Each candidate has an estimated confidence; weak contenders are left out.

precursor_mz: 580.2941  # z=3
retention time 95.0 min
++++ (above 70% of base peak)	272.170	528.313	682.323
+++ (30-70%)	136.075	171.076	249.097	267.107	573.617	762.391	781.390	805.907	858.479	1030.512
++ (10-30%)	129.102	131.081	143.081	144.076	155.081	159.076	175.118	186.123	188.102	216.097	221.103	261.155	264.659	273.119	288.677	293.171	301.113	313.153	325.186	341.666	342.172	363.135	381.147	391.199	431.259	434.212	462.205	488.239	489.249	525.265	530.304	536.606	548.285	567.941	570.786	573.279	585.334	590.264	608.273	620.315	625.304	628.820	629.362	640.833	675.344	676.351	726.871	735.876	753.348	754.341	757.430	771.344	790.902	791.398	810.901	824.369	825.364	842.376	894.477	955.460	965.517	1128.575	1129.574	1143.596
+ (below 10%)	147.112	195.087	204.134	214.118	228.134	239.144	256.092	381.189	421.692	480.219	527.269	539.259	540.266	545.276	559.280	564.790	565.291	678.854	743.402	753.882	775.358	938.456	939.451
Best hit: (+57.02)-ASATAHIGETNTPGLGGK
Confidence: fairly high
Calculated monoisotopic mass: 1737.8646 Da
Mass error: -2.4 ppm
Share of listed intensity explained: 24%
Bonds covered: 14 of 17
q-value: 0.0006
Neutral mass: 1737.860 Da
Marked peaks:
129.102: y1-H2O+
131.081: y3++
147.112: y1+
186.123: y2-H2O+
188.102: a2+
204.134: y2+
216.097: b2+
228.134: internal GLG
261.155: y3+
264.659: y6++
325.186: internal PGLG
381.189: internal ATAH
431.259: y5+
528.313: y6+
629.362: y7+
640.833: y13++
676.351: y14++
726.871: y15++
743.402: y8+
753.882: y16-NH3++
762.391: y16++
805.907: y17++
1030.512: y11+
1143.596: y12+

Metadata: The sample: organism: Synechococcus; treatment: cyanophage infection. The peptides result from digestion with trypsin. Which instrument and fragmentation? Q Exactive and HCD.